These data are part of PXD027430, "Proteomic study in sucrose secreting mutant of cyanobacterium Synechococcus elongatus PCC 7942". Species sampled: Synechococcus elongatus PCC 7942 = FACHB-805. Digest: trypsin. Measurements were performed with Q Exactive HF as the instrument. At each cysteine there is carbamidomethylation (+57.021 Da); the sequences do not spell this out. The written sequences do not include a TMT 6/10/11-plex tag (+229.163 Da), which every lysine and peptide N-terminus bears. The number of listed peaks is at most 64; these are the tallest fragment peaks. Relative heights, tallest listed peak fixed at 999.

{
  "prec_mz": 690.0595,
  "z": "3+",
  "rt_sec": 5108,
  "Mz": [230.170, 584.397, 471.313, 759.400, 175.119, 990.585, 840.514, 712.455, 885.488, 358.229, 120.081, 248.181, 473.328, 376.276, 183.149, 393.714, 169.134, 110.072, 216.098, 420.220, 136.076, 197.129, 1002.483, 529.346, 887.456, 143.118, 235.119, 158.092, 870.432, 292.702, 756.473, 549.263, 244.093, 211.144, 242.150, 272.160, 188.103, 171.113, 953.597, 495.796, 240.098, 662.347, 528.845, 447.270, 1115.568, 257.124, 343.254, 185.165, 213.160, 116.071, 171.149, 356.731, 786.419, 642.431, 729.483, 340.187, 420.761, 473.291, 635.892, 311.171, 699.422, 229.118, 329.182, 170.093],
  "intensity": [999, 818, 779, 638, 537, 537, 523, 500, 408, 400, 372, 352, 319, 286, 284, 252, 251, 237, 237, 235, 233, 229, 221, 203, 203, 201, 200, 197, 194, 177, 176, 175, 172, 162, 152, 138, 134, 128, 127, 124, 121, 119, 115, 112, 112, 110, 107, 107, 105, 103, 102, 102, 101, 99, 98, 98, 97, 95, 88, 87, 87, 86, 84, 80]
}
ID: QLLQQLLDQPLETSGR
Confidence: very strong, 99%
PTMs: only the fixed ones
Chemical formula: C87[13C]4H155N24[15N]O29
Theoretical neutral mass: 2067.1527 Da
Precursor error: +1.9 ppm
Matched intensity: 46%
Backbone bonds with an ion: 13 of 15
From protein: Signal recognition particle receptor FtsY (ftsY, Q31KB7)
Residues: 290-305
Taxon: Synechococcus elongatus
Neutral mass: 2067.157 Da
Marked peaks: y1-NH3 (158.092), y1 (175.119), whole tag (230.170), int. PLE (340.187), b1 (358.229), y4 (420.220), b2 (471.313), y5 (549.263), b3 (584.397), y6 (662.347), b4 (712.455), y7 (759.400), b5 (840.514), y8-NH3 (870.432), y8 (887.456), b6 (953.597), y9 (1002.483), y10 (1115.568)